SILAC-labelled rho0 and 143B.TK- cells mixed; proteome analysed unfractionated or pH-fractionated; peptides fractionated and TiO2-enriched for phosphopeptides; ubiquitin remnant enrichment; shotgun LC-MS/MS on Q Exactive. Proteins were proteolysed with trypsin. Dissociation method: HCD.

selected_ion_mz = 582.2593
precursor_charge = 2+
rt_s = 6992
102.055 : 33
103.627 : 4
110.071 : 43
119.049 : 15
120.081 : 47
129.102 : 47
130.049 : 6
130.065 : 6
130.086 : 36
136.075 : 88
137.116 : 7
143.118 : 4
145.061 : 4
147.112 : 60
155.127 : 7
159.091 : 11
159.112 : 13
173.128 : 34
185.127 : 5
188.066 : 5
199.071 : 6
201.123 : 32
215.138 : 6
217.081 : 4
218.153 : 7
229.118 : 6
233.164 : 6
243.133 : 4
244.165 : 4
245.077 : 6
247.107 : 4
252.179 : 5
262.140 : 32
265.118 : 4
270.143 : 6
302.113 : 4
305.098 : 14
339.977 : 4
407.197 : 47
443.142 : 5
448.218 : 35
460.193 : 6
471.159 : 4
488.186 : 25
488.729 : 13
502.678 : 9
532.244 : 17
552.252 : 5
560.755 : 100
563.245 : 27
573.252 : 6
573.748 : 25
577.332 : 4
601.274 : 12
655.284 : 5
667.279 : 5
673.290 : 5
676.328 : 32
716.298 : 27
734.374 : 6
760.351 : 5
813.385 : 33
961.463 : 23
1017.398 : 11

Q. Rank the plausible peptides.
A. (carb)-GSYHLDWDK (confidence 0.99)

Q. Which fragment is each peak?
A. y1 at 147.112, y2 at 262.140, y3 at 448.218, y4 at 563.245, y5 at 676.328, y6 at 813.385, y6²⁺ at 407.197, y7²⁺ at 488.729, y8²⁺ at 532.244, b2 at 188.066, b4 at 488.186, b5 at 601.274, b6 at 716.298, b8 at 1017.398, y1-H2O at 129.102, y1-NH3 at 130.086, a4 at 460.193, parent-H2O²⁺ at 573.252, parent-NH3²⁺ at 573.748, LD-CO internal at 201.123, LD internal at 229.118, DW internal at 302.113, HLDW internal at 552.252, immonium H at 110.071, immonium Y at 136.075, immonium W at 159.091

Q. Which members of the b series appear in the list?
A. b2, b4, b5, b6 and b8.

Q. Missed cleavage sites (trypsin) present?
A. It has none.

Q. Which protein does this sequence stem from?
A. Transforming acidic coiled-coil-containing protein 3 (TACC3, Q9Y6A5), residues 401 to 409.

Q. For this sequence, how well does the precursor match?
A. m/z (calc) = 582.2594; error = -0.2 ppm.